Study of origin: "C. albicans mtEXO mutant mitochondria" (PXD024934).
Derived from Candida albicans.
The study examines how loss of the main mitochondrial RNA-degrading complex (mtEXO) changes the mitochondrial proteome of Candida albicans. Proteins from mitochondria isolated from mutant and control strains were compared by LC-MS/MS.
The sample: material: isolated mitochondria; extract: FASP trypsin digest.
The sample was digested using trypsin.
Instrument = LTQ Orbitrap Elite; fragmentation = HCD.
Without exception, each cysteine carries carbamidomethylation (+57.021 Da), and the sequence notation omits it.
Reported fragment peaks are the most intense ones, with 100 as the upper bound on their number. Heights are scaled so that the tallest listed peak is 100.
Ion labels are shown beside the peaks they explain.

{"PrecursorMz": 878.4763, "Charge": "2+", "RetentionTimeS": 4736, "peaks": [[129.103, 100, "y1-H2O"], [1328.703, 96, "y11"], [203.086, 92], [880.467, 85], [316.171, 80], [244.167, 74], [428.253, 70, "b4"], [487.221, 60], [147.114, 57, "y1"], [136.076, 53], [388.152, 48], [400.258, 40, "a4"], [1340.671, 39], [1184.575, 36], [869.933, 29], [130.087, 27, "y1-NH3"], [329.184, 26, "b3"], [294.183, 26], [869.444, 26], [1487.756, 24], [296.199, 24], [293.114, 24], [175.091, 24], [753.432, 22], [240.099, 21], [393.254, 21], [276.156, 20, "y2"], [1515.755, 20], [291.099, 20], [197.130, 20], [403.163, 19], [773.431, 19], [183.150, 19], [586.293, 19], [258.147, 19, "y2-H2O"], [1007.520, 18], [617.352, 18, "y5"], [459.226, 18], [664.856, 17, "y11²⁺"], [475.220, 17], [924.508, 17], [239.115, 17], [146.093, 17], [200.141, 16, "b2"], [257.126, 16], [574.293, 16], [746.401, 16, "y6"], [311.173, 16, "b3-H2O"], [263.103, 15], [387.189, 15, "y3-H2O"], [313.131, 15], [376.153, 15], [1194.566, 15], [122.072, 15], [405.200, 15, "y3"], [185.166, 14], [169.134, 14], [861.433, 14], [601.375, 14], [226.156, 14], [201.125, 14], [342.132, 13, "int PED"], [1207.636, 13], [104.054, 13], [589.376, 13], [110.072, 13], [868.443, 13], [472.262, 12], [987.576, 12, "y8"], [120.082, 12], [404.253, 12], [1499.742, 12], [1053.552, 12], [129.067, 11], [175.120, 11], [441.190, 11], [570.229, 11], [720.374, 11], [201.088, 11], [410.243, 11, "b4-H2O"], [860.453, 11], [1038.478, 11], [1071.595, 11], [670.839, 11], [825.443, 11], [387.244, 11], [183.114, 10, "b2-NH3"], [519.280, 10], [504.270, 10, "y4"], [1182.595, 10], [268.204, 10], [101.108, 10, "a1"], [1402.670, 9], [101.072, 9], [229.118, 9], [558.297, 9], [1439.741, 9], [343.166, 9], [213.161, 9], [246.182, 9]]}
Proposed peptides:
* KAEVPEDLKELVEEK - 99%
Mods: none | Precursor error: +4.5 ppm | Explained intensity: 28% | Cleavages seen: 10 of 14 | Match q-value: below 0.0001 | Protein match: Elongation factor G, mitochondrial (MEF1, Q5AL45) | Residues: 261-275 | Taxon: Candida albicans | Stretches of unproven order: K1-A2, P5-D7, L8-K9
Probably mixed in: MALVGVGCVDHQELVK [z=2] - b2 203.086, y2 246.182, b3 316.171, b5 472.262, y6 753.432, y10 1184.575, y12 1340.671, y13 1439.741